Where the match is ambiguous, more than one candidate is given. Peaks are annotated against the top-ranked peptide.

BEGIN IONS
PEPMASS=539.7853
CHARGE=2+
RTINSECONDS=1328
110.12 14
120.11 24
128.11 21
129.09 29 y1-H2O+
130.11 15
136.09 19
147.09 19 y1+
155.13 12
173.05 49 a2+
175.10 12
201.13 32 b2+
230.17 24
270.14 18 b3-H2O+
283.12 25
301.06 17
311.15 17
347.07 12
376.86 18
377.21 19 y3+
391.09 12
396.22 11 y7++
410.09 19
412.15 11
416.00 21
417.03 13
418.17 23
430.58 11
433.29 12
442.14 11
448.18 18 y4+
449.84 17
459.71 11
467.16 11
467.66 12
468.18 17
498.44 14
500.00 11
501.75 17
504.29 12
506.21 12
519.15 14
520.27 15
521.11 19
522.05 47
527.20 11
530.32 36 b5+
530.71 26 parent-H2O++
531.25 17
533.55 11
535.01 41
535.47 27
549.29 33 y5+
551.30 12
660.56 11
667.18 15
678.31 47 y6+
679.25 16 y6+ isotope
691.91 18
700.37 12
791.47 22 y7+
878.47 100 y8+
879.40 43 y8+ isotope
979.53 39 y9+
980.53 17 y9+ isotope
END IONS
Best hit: VTSLETATEK
Estimated probability: 0.99
Mass error: +0.6 ppm | Bonds covered: 8 of 9 | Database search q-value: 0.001 | Protein match: Protein Daple (CCDC88C, Q9P219) | Location: 651-660 | Organism: Homo sapiens | Precursor neutral mass: 1077.556 Da

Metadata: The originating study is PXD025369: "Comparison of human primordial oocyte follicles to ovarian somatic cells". Species: Homo sapiens. Recorded for this sample: clinical group: ovarian surgery patients. Digested with trypsin. Fragmentation was carried out by HCD, with Orbitrap Eclipse as the instrument. Low-resolution MS/MS; allow 0.5 m/z on fragment masses.